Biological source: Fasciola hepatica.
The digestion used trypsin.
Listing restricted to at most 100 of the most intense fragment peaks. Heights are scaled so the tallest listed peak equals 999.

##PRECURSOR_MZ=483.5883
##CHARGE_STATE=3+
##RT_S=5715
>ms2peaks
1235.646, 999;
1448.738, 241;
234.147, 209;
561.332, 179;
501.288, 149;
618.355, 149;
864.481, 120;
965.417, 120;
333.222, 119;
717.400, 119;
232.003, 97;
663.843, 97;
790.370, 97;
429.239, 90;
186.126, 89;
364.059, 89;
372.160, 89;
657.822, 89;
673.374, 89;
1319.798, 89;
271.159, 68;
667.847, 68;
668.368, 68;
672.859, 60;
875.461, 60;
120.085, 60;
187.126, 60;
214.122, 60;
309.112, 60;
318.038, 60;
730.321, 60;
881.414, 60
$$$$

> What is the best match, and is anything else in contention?
NVSFHFGVDIVSK (very strong)

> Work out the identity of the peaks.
{"234.147": "y2", "561.332": "y5", "717.400": "y7", "864.481": "y8", "1235.646": "y11", "667.847": "y12^2", "214.122": "b2", "186.126": "a2"}

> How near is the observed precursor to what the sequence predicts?
The m/z calculates to 483.5893, so the error is -2.0 ppm.

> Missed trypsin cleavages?
No missed cleavages.

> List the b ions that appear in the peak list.
b2.